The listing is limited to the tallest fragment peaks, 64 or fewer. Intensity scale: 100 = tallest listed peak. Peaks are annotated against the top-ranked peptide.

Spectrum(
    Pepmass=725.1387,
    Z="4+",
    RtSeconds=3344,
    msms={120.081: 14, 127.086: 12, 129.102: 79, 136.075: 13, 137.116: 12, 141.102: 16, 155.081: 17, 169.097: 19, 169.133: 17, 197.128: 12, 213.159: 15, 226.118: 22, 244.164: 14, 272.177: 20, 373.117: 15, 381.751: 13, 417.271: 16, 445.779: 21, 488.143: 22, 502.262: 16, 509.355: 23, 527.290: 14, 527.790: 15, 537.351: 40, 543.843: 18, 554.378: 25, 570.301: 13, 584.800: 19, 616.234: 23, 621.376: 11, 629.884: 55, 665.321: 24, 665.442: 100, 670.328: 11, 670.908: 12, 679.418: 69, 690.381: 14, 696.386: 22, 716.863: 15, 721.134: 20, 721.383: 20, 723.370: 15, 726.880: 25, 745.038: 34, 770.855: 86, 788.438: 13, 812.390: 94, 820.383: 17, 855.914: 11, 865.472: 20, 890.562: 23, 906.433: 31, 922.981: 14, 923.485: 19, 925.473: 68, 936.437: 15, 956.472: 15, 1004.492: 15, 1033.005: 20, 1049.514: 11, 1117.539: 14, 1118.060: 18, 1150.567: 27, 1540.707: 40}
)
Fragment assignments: 120.08 (Imm-F) | 127.09 (b2-NH3^2+) | 129.10 (y1-H2O) | 136.08 (Imm-Y) | 141.10 (PA-CO internal) | 155.08 (GP internal) | 169.10 (PA internal) | 169.13 (PV-CO internal) | 197.13 (PV internal) | 226.12 (PAG internal) | 244.16 (y2) | 373.12 (PC[Carbamidomethyl]D internal) | 381.75 (b7^2+) | 417.27 (b8^2+) | 445.78 (b9^2+) | 488.14 (PC[Carbamidomethyl]DD internal) | 502.26 (y5) | 509.36 (a5) | 527.29 (y9^2+) | 527.79 (y9^2+ iso1) | 537.35 (b5) | 543.84 (b11^2+) | 584.80 (y10^2+) | 616.23 (PC[Carbamidomethyl]DDK internal) | 621.38 (b13-NH3^2+) | 629.88 (b13^2+) | 665.32 (y6) | 665.44 (b6) | 670.91 (b14-NH3^2+) | 679.42 (b14^2+) | 745.04 (y21^3+) | 770.86 (y13^2+) | 812.39 (y7) | 820.38 (y14^2+) | 855.91 (y15^2+) | 865.47 (b17^2+) | 890.56 (b9) | 906.43 (y16^2+) | 922.98 (b18^2+) | 923.49 (b18^2+ iso1) | 925.47 (y8) | 1004.49 (y18^2+) | 1033.01 (y19^2+) | 1540.71 (y13)
Candidate: RIGPIKPAGPVTAVPC[Carbamidomethyl]DDKIFYNSGPK
Reliability: 99%
PTMs: carbamidomethylation on C16; Monoisotopic mass: 2896.5269 Da; Mass error: -0.4 ppm; Bonds covered: 16 of 26; Source protein: Tudor domain-containing protein 3 (TDRD3, Q9H7E2); Stretches of unproven order: R1-I5, P10-V11, P15-D17, N23-G25, P26-K27

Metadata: The sample derives from Homo sapiens. Sample conditions: extract: whole proteome; method: triplex SILAC (light/medium/heavy), basic reversed-phase fractionation, Q Exactive; silac mix: light lenalidomide 1 uM, medium lenalidomide 10 uM, heavy DMSO; fraction: 14. Peptides were produced with trypsin as the protease. Fragmentation technique: HCD.